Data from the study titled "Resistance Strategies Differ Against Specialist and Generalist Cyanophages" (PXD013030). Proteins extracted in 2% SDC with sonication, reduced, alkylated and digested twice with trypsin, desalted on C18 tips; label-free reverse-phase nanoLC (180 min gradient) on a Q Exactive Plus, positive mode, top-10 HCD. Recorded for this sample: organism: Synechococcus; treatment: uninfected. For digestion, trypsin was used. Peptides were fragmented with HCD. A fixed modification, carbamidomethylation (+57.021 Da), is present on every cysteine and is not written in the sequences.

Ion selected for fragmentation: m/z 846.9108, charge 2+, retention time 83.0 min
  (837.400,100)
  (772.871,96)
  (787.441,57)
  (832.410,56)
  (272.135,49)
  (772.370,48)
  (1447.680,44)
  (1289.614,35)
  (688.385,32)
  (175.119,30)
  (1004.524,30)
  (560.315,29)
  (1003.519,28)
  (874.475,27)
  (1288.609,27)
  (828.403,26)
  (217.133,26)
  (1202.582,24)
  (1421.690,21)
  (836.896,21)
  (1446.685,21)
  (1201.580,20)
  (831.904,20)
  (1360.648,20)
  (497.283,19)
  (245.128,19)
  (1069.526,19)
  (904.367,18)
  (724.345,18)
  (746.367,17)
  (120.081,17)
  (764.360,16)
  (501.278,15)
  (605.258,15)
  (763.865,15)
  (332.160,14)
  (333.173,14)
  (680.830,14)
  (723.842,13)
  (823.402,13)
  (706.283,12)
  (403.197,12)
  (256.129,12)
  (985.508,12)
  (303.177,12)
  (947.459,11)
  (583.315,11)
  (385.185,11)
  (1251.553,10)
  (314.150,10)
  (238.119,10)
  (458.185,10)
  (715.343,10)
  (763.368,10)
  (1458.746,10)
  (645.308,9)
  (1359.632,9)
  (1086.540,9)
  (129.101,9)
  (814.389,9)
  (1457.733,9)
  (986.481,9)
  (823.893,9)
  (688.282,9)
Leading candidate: no confident match